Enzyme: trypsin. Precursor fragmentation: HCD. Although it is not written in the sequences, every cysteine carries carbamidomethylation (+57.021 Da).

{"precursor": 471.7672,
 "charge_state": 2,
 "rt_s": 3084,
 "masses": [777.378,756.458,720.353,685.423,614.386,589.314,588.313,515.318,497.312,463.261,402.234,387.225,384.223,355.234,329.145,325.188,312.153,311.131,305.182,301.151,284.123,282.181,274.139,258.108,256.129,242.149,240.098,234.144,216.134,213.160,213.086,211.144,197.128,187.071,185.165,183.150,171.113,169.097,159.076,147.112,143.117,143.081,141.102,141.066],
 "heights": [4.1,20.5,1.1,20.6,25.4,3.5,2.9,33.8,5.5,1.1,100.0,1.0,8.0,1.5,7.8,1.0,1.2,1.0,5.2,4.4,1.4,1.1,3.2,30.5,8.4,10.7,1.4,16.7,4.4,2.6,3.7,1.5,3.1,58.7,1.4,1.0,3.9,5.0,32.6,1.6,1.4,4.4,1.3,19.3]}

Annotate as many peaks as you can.
141.102: int(PA-CO)
143.081: int(AA)
143.117: int(AV-CO)
147.112: y1+
159.076: a2+
169.097: int(PA)
171.113: int(AV)
183.150: int(LP-CO)
185.165: int(VL-CO)
187.071: b2+
211.144: int(LP)
213.160: int(VL)
216.134: y2-H2O+
234.144: y2+
240.098: b3-H2O+
242.149: int(AAV)
256.129: int(PAS)
258.108: b3+
282.181: int(LPA)
301.151: a4+
305.182: y3+
311.131: b4-H2O+
329.145: b4+
355.234: int(AAVL)
384.223: y4-H2O+
402.234: y4+
497.312: y5-H2O+
515.318: y5+
614.386: y6+
685.423: y7+
756.458: y8+

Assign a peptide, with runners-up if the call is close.
1. GEAAVLPASK (confidence 99%)

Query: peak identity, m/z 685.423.
The annotation at m/z 685.423 is y7+, which stands for the last 7 residues (AVLPASK), charge 1+.